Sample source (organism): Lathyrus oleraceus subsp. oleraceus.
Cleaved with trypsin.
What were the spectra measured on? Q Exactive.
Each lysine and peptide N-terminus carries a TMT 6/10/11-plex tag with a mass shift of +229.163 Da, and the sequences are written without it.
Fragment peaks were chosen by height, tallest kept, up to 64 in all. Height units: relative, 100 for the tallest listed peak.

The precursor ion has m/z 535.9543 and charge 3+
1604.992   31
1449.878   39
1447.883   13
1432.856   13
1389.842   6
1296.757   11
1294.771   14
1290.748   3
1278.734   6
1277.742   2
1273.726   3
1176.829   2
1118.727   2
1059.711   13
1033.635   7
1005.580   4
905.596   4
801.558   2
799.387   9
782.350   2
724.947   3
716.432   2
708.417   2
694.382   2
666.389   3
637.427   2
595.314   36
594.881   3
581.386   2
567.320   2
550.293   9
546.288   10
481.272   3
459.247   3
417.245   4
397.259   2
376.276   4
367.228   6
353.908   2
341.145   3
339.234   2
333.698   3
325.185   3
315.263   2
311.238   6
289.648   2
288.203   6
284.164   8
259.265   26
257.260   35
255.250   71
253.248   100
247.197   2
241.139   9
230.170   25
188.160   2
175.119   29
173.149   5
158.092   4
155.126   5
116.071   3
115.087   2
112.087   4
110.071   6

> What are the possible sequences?
HNNVIPNEHFR
Assignment confidence: confident, 99%
Competing matches: n/a

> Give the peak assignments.
m/z 110.071: immonium H
m/z 112.087: immonium R-NH3
m/z 158.092: y1-NH3
m/z 175.119: y1
m/z 230.170: cleaved tag
m/z 241.139: b2++
m/z 289.648: b3-NH3++
m/z 339.234: a1
m/z 367.228: b1
m/z 459.247: y3
m/z 481.272: b2
m/z 567.320: a3
m/z 595.314: b3
m/z 666.389: a4
m/z 694.382: b4
m/z 782.350: y6-NH3
m/z 799.387: y6